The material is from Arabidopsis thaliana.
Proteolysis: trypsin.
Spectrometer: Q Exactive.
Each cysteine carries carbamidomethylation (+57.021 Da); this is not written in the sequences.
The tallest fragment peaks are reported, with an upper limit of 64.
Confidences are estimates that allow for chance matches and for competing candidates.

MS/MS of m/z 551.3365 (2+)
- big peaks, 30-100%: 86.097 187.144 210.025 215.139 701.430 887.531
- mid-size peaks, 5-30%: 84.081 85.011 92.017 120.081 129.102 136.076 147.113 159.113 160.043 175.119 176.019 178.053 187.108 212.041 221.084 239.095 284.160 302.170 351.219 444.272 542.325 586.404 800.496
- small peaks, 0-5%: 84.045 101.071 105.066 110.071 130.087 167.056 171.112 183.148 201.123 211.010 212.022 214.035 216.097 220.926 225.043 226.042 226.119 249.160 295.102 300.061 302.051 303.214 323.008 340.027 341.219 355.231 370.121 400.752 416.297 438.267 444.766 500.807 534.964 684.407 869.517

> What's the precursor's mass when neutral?
By the relation M = (m/z − 1.00728) × 2, M is 1100.658 Da.

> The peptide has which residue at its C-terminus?
R, arginine.

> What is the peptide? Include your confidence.
TLSVN(+0.98)GILKR (almost certain, 99%)

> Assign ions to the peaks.
84.081: K-NH3 immonium; 86.097: L/I immonium; 159.113: internal-SV-CO; 171.112: internal-GI; 175.119: y1; 187.108: internal-SV; 187.144: a2; 201.123: internal-LS; 215.139: b2; 284.160: b3-H2O; 302.170: b3; 303.214: y2; 351.219: y6^2+; 400.752: y7^2+; 416.297: y3; 444.272: y8^2+; 500.807: y9^2+; 542.325: prec-H2O^2+; 586.404: y5; 684.407: y6-NH3; 701.430: y6; 800.496: y7; 869.517: y8-H2O; 887.531: y8